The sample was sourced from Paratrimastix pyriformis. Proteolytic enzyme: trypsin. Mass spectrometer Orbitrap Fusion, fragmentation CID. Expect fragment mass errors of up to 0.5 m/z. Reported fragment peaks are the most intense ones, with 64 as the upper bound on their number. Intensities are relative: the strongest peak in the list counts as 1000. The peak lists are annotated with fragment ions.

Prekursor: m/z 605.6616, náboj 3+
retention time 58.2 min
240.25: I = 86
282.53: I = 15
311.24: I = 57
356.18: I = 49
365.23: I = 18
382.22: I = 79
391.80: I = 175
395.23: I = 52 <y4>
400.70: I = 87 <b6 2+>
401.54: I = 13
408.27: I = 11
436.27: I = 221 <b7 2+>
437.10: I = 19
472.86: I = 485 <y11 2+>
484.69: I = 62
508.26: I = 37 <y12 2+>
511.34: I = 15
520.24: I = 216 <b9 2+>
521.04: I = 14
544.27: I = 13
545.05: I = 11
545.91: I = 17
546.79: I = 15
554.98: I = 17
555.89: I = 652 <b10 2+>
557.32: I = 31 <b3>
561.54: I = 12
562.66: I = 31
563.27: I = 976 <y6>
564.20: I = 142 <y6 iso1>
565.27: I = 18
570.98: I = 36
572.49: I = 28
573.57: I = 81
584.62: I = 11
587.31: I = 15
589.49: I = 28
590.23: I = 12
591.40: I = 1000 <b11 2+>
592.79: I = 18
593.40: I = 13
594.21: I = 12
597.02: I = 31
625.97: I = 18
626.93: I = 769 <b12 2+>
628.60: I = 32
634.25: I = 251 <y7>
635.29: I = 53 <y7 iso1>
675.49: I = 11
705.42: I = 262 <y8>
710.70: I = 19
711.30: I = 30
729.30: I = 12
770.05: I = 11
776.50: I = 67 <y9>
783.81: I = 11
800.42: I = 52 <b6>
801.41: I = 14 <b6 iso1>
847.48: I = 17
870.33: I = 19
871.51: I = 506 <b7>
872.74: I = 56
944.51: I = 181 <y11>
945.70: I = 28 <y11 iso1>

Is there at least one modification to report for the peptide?
Yes. Modification(s): a TMT 6/10/11-plex tag on the N-terminus.

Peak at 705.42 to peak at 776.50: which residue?
Difference 71.08, in line with alanine (A) (residue mass 71.04).

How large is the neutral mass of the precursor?
Taking the proton mass 1.00728 off the m/z and then multiplying by 3 gives 1813.963 Da.

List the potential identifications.
- [+229.1629]-QAQATAAPAAAAPAPAAH	99%

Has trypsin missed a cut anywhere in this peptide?
Missed cleavages: none.